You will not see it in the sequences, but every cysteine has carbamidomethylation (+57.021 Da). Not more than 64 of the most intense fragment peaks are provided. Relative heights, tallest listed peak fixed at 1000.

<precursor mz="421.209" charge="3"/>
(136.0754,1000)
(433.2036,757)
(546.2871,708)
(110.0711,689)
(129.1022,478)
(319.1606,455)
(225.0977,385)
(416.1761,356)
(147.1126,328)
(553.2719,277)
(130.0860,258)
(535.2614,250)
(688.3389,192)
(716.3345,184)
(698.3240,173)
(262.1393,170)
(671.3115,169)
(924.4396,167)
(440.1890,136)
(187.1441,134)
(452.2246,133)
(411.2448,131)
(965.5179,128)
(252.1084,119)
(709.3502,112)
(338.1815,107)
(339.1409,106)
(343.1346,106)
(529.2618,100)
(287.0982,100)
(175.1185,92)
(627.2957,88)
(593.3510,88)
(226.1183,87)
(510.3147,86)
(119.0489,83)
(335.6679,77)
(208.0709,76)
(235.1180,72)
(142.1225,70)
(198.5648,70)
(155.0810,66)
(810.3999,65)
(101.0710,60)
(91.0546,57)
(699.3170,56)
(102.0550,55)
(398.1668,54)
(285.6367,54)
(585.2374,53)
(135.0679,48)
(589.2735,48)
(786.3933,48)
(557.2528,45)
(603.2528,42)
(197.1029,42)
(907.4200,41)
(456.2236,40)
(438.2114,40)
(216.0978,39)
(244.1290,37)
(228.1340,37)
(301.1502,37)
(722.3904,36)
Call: LSHNTYLNGDK 99%
Elemental formula: C54H84N16O19 | Explained intensity: 77% | Bond coverage: 8 of 10 | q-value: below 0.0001 | Observed mass: 1260.605 Da | Residues the ladder does not order: L1-H3
What each peak is: y1 at 147.1126, y2 at 262.1393, y3 at 319.1606, y4 at 433.2036, y5 at 546.2871, y6 at 709.3502, y7 at 810.3999, y8 at 924.4396, b3 at 338.1815, b4 at 452.2246, b5 at 553.2719, b6 at 716.3345, y1-H2O at 129.1022, y1-NH3 at 130.0860, y2-H2O at 244.1290, y3-H2O at 301.1502, y4-NH3 at 416.1761, y5-NH3 at 529.2618, y8-NH3 at 907.4200, b5-H2O at 535.2614, b6-H2O at 698.3240, a6 at 688.3389, internal SH-CO at 197.1029, internal NT at 216.0978, internal SH at 225.0977, internal LN at 228.1340, internal HN at 252.1084, internal NGD at 287.0982, internal SHN at 339.1409, internal SHNT at 440.1890, H immonium at 110.0711, Y immonium at 136.0754

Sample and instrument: Taxonomy: Schistosoma mansoni. The digestion used trypsin. Data acquired on Q Exactive HF.